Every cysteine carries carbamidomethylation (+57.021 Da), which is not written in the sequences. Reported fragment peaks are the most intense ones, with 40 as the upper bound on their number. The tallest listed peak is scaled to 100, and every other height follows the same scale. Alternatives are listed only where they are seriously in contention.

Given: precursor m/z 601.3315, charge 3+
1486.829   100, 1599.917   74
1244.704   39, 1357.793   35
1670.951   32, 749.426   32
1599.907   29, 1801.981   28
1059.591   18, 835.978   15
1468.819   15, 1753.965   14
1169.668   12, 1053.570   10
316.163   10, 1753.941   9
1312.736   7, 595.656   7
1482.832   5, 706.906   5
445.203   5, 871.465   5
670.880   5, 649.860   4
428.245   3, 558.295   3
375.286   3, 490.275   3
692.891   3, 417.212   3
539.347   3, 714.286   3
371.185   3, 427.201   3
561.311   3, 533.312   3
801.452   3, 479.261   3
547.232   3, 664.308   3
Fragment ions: 749.426 y7, 1059.591 y10 +PVN, 1244.704 y12 +GK, 1357.793 y13 +L, 1486.829 y14 +E, 1599.917 y15 +I, 1670.951 y16 +A, 835.978 y16^2, 316.163 b3 +MAI, 558.295 b5 +EL, 1053.570 b10, 670.880 y13-NH3^2, 1468.819 y14-H2O, 427.201 b4-H2O, 595.656 prec-NH3^3, 1801.981 prec, 428.245 internal-ELGK, 561.311 internal-PNLHV
Best candidate: MAIELGKPVNPNLHVGI
Certainty: 0.90
Theoretical neutral mass: 1800.9920 Da
Precursor mass error: -10.7 ppm
Bonds covered: 7 of 16
Peptide ends: one end was not made by the enzyme
Residues the ladder does not order: G6-K7, P8-N10, P11-I17

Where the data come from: The digest was prepared with trypsin.